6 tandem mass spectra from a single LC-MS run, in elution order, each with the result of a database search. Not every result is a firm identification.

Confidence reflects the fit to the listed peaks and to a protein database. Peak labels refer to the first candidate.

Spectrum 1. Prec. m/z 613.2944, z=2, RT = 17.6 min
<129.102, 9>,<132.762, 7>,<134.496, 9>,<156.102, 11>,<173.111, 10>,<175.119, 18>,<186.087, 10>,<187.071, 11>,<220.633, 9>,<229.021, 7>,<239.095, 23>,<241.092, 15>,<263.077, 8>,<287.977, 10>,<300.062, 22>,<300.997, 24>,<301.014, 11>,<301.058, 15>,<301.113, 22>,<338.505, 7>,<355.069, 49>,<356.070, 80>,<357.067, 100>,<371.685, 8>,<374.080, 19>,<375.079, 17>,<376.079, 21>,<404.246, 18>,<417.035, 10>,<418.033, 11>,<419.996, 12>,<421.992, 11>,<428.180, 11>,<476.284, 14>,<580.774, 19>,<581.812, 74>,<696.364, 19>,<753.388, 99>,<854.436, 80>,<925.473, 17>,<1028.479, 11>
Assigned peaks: 175.119: y_1, 187.071: b_2, 301.113: b_3, 476.284: y_3, 696.364: y_5, 753.388: y_6, 854.436: y_7, 925.473: y_8
Possible peptides:
#1 ADNATGGYTK[+72.0211]R (confidence 0.90)
Mass error: +0.6 ppm; Share of listed intensity explained: 29%; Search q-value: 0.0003

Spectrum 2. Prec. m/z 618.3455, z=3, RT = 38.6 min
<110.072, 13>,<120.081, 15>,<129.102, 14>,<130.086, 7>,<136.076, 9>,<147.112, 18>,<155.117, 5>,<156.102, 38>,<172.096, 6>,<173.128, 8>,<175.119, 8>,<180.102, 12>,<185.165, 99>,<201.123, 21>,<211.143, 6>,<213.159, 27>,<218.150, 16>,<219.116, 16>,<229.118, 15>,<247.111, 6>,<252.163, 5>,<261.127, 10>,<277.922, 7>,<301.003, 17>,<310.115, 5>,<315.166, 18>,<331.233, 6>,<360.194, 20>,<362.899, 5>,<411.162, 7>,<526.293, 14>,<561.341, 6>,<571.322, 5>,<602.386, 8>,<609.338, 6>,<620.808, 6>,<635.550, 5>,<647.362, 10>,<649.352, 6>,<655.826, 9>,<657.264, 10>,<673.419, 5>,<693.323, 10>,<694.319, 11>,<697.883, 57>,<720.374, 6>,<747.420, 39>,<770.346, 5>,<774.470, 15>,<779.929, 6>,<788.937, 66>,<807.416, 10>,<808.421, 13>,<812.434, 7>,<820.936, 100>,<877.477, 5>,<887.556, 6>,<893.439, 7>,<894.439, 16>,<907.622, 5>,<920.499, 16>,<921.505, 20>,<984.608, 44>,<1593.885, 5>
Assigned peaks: 110.072: H immonium, 129.102: y_1-H2O, 130.086: y_1-NH3, 147.112: y_1, 185.165: a_2, 201.123: y_2-NH3, 211.143: internal PI, 213.159: b_2, 218.150: y_2, 219.116: internal M[+15.9949]V-CO, 247.111: internal M[+15.9949]V, 261.127: internal IM[+15.9949], 310.115: internal GDH, 331.233: y_3, 360.194: b_3, 411.162: internal TGDH, 561.341: y_10++, 602.386: y_5, 647.362: y_12++, 673.419: y_6, 697.883: y_13++, 747.420: y_14++, 774.470: y_7, 788.937: y_15-CH4SO++, 820.936: y_15++, 877.477: y_16++, 887.556: y_8, 984.608: y_9
Possible peptides:
#1 VIM[+15.9949]VTGDHPITAK[+72.0211]AIAK (confidence 0.85)
#2 something else (confidence 0.15)
Mass error: +1.0 ppm; Share of listed intensity explained: 64%; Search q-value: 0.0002

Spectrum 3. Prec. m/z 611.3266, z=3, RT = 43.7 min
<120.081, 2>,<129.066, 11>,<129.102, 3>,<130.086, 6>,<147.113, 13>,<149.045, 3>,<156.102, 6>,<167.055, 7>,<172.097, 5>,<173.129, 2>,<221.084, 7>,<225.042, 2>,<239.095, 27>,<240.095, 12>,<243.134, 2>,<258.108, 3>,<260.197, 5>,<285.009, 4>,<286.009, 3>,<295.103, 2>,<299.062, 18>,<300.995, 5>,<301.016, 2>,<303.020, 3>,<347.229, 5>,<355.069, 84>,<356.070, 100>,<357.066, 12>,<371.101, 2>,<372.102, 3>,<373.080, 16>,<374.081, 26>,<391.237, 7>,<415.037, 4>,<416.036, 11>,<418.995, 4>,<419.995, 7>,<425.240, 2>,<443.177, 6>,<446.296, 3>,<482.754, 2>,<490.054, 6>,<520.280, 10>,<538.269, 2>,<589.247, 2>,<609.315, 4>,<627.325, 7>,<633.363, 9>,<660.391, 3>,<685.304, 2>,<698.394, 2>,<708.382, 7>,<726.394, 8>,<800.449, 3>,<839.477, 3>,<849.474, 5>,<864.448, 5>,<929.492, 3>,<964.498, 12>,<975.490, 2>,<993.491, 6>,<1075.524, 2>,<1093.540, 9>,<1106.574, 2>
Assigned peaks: 120.081: F immonium, 129.102: y_1-H2O, 130.086: y_1-NH3, 147.113: y_1, 347.229: y_2, 446.296: y_3, 609.315: b_6-H2O, 627.325: b_6, 660.391: y_5, 698.394: a_7, 708.382: b_7-H2O, 726.394: b_7, 800.449: y_7-CH4SO, 839.477: b_8, 864.448: y_7, 929.492: y_8-CH4SO, 993.491: y_8, 1106.574: y_9
Possible peptides:
#1 HVVFGSVIEGM[+15.9949]DVVK[+72.0211]K (confidence 0.40)
#2 something else (confidence 0.60)

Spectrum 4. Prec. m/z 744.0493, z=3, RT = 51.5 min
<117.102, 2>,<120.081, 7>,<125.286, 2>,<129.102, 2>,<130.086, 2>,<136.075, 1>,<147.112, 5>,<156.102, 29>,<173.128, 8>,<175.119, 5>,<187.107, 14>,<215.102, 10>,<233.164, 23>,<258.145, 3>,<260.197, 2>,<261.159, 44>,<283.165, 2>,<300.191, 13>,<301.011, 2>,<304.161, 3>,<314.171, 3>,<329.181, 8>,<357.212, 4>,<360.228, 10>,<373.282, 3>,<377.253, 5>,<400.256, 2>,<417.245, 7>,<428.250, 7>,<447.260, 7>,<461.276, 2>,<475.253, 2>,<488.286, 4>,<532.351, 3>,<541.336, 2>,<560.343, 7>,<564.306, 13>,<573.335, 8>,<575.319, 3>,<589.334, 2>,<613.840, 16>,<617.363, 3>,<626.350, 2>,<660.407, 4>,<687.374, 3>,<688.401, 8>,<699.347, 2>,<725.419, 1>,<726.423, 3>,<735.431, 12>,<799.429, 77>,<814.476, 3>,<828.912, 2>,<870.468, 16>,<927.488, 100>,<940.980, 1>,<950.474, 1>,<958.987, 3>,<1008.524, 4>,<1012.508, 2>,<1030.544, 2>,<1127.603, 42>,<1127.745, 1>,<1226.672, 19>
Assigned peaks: 120.081: F immonium, 129.102: y_1-H2O, 130.086: y_1-NH3, 147.112: y_1, 187.107: a_2, 215.102: b_2, 260.197: y_2, 314.171: b_3, 373.282: y_3, 814.476: y_7, 828.912: y_14++, 950.474: y_16-NH3++, 958.987: y_16++, 1008.524: y_17++, 1012.508: b_8, 1030.544: y_9
Possible peptides:
#1 DVVIFHK[+58.0055]DSTTDNNNVLIK (confidence 0.35)
#2 something else (confidence 0.65)

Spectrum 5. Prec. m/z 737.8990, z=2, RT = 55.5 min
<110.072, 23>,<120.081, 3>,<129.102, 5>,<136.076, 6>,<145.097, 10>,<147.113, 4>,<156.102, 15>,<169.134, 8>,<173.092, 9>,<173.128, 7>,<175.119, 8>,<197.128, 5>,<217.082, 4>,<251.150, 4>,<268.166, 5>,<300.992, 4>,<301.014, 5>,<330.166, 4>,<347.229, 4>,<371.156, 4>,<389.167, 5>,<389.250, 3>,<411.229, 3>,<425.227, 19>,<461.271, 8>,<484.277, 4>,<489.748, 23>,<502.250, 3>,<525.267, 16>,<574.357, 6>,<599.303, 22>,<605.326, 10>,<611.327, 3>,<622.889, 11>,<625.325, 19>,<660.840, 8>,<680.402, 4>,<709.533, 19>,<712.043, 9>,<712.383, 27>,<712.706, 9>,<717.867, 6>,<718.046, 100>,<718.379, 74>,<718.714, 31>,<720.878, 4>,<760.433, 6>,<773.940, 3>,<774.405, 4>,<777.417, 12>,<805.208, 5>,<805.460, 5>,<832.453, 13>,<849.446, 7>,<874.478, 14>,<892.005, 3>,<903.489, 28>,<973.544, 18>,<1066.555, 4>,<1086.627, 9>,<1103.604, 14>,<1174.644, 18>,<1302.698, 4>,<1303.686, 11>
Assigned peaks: 129.102: y_1-H2O, 145.097: a_2, 147.113: y_1, 173.092: b_2, 347.229: y_2, 371.156: b_4-H2O, 389.167: b_4, 461.271: y_3, 502.250: b_5, 574.357: y_4, 760.433: y_5, 874.478: y_6, 973.544: y_7, 1086.627: y_8, 1302.698: y_10
Possible peptides:
#1 TASEIVNWLNK[+72.0211]K (confidence 0.40)
#2 something else (confidence 0.60)

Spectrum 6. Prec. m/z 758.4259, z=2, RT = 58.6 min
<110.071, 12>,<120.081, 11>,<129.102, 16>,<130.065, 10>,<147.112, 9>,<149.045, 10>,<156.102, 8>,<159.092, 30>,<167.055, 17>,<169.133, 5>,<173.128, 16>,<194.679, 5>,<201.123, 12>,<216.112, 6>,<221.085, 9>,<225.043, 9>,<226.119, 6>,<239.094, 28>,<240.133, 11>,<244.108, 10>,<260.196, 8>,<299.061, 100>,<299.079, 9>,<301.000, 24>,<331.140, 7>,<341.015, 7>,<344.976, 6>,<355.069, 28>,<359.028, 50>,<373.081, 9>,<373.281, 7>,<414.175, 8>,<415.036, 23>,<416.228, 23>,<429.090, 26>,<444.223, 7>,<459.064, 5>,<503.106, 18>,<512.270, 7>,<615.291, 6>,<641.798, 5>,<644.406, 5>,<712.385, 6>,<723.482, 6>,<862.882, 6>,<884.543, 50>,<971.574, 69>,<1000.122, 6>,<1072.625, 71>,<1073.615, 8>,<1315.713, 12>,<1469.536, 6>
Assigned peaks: 129.102: y_1-H2O, 147.112: y_1, 159.092: W immonium, 173.128: a_2, 201.123: b_2, 240.133: b_3-H2O, 260.196: y_2, 331.140: internal SGW, 373.281: y_3, 416.228: a_4, 444.223: b_4, 512.270: internal PK[+72.0211]DV, 884.543: y_7, 971.574: y_8, 1072.625: y_9, 1315.713: y_11
Possible peptides:
#1 LSGWTSPK[+72.0211]DVILK (confidence 0.90)
Mass error: +1.8 ppm; Share of listed intensity explained: 41%; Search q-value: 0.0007

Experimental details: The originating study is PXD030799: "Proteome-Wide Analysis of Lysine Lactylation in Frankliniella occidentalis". Organism of origin: Frankliniella sp. BIOUG14947-G11. Survey of lysine lactylation across the proteome of the western flower thrips, a vector of plant viruses. Whole thrips proteins were digested and lactylated peptides were enriched with an anti-lactyllysine antibody; there are no experimental groups. Recorded for this sample: material: whole insect; extract: anti-lactyllysine immunoaffinity enrichment. For digestion, trypsin was used. The fragmentation method was HCD, and the measurements were made on Q Exactive HF.